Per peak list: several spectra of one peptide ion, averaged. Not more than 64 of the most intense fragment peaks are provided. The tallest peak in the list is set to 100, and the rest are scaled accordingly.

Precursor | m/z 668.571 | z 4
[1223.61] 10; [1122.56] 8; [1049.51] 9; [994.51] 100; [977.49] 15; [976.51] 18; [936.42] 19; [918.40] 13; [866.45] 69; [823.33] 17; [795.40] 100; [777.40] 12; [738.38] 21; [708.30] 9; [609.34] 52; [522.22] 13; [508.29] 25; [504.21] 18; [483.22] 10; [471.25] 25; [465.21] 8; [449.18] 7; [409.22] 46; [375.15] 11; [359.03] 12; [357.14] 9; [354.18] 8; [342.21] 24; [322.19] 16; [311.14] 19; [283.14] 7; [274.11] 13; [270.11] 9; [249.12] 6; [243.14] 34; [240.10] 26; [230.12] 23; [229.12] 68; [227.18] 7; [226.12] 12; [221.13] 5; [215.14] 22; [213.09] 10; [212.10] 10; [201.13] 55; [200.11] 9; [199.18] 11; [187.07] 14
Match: SGETFWDLLEQAATQQAGETVSFR
Conf.: confident
Protein's organism: Escherichia coli | Order taken from the database: S1-E3, E10-A13, F23-R24
Fragment annotation:
[1223.61] 10 "y11"; [1122.56] 8 "y10"; [1049.51] 9 "b9"; [994.51] 100 "y9"; [977.49] 15 "y9-NH3"; [976.51] 18 "?"; [936.42] 19 "b8"; [918.40] 13 "b8-H2O"; [866.45] 69 "y8"; [823.33] 17 "b7"; [795.40] 100 "y7"; [777.40] 12 "y7-H2O"; [738.38] 21 "y6"; [708.30] 9 "b6"; [609.34] 52 "y5"; [522.22] 13 "b5"; [508.29] 25 "y4"; [504.21] 18 "b5-H2O"; [483.22] 10 "?"; [471.25] 25 "int(DLLE)"; [465.21] 8 "?"; [449.18] 7 "int(FWD)"; [409.22] 46 "y3"; [375.15] 11 "b4"; [359.03] 12 "?"; [357.14] 9 "b4-H2O"; [354.18] 8 "?"; [342.21] 24 "int(DLL)"; [322.19] 16 "y2"; [311.14] 19 "?"; [283.14] 7 "?"; [274.11] 13 "b3"; [270.11] 9 "?"; [249.12] 6 "int(TF)"; [243.14] 34 "int(LE)"; [240.10] 26 "?"; [230.12] 23 "int(TQ)"; [229.12] 68 "int(DL)"; [227.18] 7 "int(LL)"; [226.12] 12 "?"; [221.13] 5 "int(TF-CO)"; [215.14] 22 "int(LE-CO)"; [213.09] 10 "?"; [212.10] 10 "int(TQ-H2O)"; [201.13] 55 "int(TV)"; [200.11] 9 "int(QA)"; [199.18] 11 "int(LL-CO)"; [187.07] 14 "int(GE)"

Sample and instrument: The sample originates from Escherichia coli. Precursor fragmentation: HCD.